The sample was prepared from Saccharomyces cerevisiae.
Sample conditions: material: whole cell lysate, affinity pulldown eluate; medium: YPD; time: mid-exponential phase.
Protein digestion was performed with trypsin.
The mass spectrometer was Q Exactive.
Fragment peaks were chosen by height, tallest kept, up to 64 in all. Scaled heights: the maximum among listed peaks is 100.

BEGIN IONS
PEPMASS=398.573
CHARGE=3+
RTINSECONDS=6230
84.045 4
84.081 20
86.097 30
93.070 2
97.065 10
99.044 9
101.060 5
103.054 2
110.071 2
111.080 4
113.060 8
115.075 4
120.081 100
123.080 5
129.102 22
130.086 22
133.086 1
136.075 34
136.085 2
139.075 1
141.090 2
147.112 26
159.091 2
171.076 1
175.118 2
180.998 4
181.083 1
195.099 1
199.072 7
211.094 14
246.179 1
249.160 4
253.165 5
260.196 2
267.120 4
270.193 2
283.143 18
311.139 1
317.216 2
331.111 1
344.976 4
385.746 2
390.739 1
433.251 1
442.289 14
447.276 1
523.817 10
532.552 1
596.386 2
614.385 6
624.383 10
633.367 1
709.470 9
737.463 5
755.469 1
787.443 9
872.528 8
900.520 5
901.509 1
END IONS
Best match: FYIRPSLGLK
ID confidence: 99%
PTMs: none; Monoisotopic mass: 1192.6968 Da; Bonds covered: 7 of 9; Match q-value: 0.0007; Source protein: Mitochondrial inner membrane i-AAA protease supercomplex subunit MGR1 (MGR1, P25573); Residues: 33-42; Observed mass: 1192.697 Da
Peak labels: Imm-K-NH3 = 84.081; Imm-L/I = 86.097; Imm-F = 120.081; y1-H2O = 129.102; y1-NH3 = 130.086; Imm-Y = 136.075; y1 = 147.112; y2 = 260.196; internal IR = 270.193; a2 = 283.143; b2 = 311.139; y3 = 317.216; y7++ = 385.746; y8++ = 442.289; y9++ = 523.817; y6 = 614.385